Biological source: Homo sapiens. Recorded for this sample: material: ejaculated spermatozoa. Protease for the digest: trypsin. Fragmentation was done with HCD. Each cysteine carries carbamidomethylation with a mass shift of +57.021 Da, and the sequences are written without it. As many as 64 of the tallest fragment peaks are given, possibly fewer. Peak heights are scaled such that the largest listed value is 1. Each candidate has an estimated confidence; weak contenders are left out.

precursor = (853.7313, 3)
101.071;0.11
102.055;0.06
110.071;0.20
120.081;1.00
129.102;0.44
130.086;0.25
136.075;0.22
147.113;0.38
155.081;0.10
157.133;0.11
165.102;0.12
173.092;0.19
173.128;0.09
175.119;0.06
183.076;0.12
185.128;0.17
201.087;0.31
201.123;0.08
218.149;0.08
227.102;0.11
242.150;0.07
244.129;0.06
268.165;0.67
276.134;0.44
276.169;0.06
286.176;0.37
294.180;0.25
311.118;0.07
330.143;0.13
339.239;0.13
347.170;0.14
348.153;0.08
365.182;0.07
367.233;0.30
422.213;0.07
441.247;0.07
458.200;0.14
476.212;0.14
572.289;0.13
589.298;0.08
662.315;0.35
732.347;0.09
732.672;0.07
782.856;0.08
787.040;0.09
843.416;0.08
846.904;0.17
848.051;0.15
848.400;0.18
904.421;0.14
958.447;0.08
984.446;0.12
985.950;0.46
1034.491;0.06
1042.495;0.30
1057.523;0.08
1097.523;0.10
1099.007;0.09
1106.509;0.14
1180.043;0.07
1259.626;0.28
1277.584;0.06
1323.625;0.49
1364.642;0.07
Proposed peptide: EAFQIYDKEASGYVDRDMFFK (prob. 99%)
Modified residues: none; Elemental formula: C117H167N27O36S; Calculated mass: 2558.1788 Da; Cleavages seen: 16 of 20; Protein: EF-hand domain-containing protein 1 (EFHC1, Q5JVL4); Location: 581-601; Measured neutral mass: 2558.172 Da; Order taken from the database: E1-A2, E9-A10, G12-Y13, R16-D17
Ions assigned: 101.071 (imm(Q)), 102.055 (a1), 120.081 (imm(F)), 129.102 (y1-H2O), 130.086 (y1-NH3), 136.075 (imm(Y)), 147.113 (y1), 173.092 (a2), 183.076 (b2-H2O), 201.087 (b2), 242.150 (QI internal), 244.129 (DK internal), 276.134 (FQ internal), 276.169 (y2-H2O), 294.180 (y2), 330.143 (b3-H2O), 347.170 (AFQ internal), 348.153 (b3), 422.213 (y6²⁺), 441.247 (y3), 458.200 (b4-H2O), 476.212 (b4), 572.289 (y4), 589.298 (b5), 782.856 (y13²⁺), 787.040 (y19³⁺), 843.416 (y6), 846.904 (y14²⁺), 848.051 (prec-NH3³⁺), 904.421 (y15²⁺), 958.447 (y7), 985.950 (y16²⁺), 1042.495 (y17²⁺), 1057.523 (y8), 1097.523 (y18-H2O²⁺), 1106.509 (y18²⁺), 1180.043 (y19²⁺), 1277.584 (y10), 1364.642 (y11)